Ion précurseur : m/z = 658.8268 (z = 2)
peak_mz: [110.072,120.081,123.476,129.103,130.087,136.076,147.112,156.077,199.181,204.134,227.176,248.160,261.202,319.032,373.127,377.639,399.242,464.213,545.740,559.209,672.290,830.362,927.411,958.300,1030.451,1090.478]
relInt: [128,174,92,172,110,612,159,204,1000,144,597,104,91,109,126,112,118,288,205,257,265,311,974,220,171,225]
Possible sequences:
1) IIYPGTLWC[Carbamidomethyl]GH, 99%
Modifications: carbamidomethylation on C9
Theoretical neutral mass: 1315.6383 Da
Explained intensity: 75%
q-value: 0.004
Protein: Phospholipase A2 (P00630)
Residues: 34-44
Taxon: Apis mellifera
Measured neutral mass: 1315.639 Da
Peptide ends: one end was not made by the enzyme
Residues whose order the peaks leave open: G5-T6, C9-G10
Assigned peaks:
  110.07 imm H
  136.08 imm Y
  156.08 y1
  199.18 a2
  227.18 b2
  373.13 y3
  464.21 y8 2+
  545.74 y9 2+
  559.21 y4
  672.29 y5
  830.36 y7
  927.41 y8
  1090.48 y9

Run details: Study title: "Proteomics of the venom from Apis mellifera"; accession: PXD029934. Source organism: Apis mellifera. Proteo-transcriptomic and comparative genomic study of the origin of bee venom genes across hymenopteran genomes. This dataset holds a single shotgun proteomics run of crude honeybee venom used to validate transcriptome-predicted venom proteins. Recorded for this sample: material: crude venom. Proteins were proteolysed with trypsin. MS used: Q Exactive HF-X.